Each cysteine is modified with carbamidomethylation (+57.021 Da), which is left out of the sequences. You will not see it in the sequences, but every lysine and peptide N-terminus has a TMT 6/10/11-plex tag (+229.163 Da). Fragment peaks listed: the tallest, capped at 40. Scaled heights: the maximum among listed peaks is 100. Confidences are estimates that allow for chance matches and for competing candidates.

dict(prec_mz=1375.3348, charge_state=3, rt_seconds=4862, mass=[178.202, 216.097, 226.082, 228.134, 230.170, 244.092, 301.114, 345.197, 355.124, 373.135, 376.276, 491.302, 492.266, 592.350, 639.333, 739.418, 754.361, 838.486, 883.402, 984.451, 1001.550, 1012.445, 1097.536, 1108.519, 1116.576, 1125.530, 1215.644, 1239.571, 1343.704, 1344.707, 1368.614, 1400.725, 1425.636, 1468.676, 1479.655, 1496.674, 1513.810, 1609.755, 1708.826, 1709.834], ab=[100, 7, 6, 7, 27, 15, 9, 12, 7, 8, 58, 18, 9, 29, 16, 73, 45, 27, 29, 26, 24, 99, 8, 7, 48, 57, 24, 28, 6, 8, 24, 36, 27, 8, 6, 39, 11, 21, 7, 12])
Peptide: DFFDEEINEGALVNTSDLNEELGQVDYVFTDK (almost certain)
PTMs: only the fixed ones
Formula: C177[13C]8H277N39[15N]2O65
Monoisotopic mass: 4122.9839 Da
Explained intensity: 90%
Bonds covered: 24 of 31
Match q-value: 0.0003
Protein: Phospholipid-transporting ATPase 11C (Atp11c, Q9QZW0)
Annotation:
| m/z | ion |
|---|---|
| 376.276 | y1+ |
| 491.302 | y2+ |
| 592.350 | y3+ |
| 739.418 | y4+ |
| 838.486 | y5+ |
| 1001.550 | y6+ |
| 1116.576 | y7+ |
| 1215.644 | y8+ |
| 1343.704 | y9+ |
| 1400.725 | y10+ |
| 1513.810 | y11+ |
| 345.197 | b1+ |
| 492.266 | b2+ |
| 639.333 | b3+ |
| 754.361 | b4+ |
| 883.402 | b5+ |
| 1012.445 | b6+ |
| 1125.530 | b7+ |
| 1239.571 | b8+ |
| 1368.614 | b9+ |
| 1425.636 | b10+ |
| 1496.674 | b11+ |
| 1609.755 | b12+ |
| 1708.826 | b13+ |
| 1479.655 | b11-NH3+ |
| 984.451 | a6+ |
| 1097.536 | a7+ |
| 1468.676 | a11+ |
| 216.097 | int. NT |
| 226.082 | int. NE-H2O |
| 228.134 | int. IN |
| 244.092 | int. NE |
| 301.114 | int. NEG |
| 355.124 | int. NEE-H2O |
| 373.135 | int. NEE |
| 230.170 | whole tag |
| 1344.707 | y9+ isotope |
| 1709.834 | b13+ isotope |

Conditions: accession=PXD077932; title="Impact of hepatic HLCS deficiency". Sample: Mus musculus. Sample conditions: run type: fraction series; material: liver; genotype: Hlcs floxed; time: 24 h fasted; tmt mix: eGFP-injected control and iCre-injected Hlcs liver knockout; fraction: 17. The peptides result from digestion with trypsin. Mass spectrometer Orbitrap Fusion Lumos, fragmentation HCD.